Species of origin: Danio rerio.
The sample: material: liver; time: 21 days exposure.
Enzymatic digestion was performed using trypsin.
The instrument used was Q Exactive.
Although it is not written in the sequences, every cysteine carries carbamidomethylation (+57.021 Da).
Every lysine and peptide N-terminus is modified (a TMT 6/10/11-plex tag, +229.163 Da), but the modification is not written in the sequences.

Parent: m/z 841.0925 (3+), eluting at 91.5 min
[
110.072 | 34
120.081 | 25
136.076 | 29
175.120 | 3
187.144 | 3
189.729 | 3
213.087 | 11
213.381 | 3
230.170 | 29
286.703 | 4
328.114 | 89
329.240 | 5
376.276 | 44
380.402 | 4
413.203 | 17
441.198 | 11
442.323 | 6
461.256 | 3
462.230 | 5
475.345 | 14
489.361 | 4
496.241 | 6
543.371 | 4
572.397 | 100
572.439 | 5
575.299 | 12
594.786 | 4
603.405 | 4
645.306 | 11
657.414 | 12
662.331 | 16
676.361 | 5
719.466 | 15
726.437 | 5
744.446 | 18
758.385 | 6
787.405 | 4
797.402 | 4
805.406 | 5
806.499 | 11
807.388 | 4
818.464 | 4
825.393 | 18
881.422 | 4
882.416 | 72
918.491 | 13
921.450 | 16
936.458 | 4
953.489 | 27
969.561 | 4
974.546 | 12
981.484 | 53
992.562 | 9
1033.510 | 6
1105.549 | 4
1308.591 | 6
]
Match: SSGNSYGVPDDLMYSFPVK (confidence 0.99)
Chemical formula: C108[13C]8H175N23[15N]2O35S; Source protein: Malate dehydrogenase (mdh1aa, A0A8M1P861); Location: 273-291; Species: Danio rerio; Precursor neutral mass: 2520.256 Da; Termini: one end was not made by the enzyme
What each peak is:
mz,ion
572.40,y3
328.11,internal-PDD
882.42,b7
981.48,b8
376.28,y1
136.08,imm. Y
230.17,intact tag
953.49,a8
120.08,imm. F
825.39,b6
662.33,b5
719.47,y4
475.35,y2
575.30,b4
645.31,b5-NH3
213.09,internal-PD
806.50,y5
441.20,internal-PDDL
1308.59,b11
797.40,a6
807.39,b6-H2O
286.70,y3^2
969.56,y6
461.26,b3